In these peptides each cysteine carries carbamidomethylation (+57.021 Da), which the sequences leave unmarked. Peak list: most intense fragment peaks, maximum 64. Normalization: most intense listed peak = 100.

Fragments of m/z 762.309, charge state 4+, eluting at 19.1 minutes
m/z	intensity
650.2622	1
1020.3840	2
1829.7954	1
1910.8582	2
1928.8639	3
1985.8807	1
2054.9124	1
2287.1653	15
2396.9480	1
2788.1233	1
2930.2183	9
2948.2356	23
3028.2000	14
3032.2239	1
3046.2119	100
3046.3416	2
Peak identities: 650.2622 = y6, 2788.1233 = y24, 1829.7954 = b15, 1928.8639 = b16, 1985.8807 = b17, 2396.9480 = b20, 1020.3840 = y10-H3PO4, 1910.8582 = b16-H2O, 2054.9124 = b18-H3PO4, 3046.2119 = p
Candidate: EEEDKDDEEKPKIEDVGS[Phospho]DEEDDSGK [possible]
Measured neutral mass: 3045.207 Da

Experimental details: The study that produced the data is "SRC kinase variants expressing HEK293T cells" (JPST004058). The sample originates from Homo sapiens. Experimental condition: strain: HEK293T; material: cell lysate; extract: TiO2 phosphopeptide enrichment. Digestion enzyme: trypsin.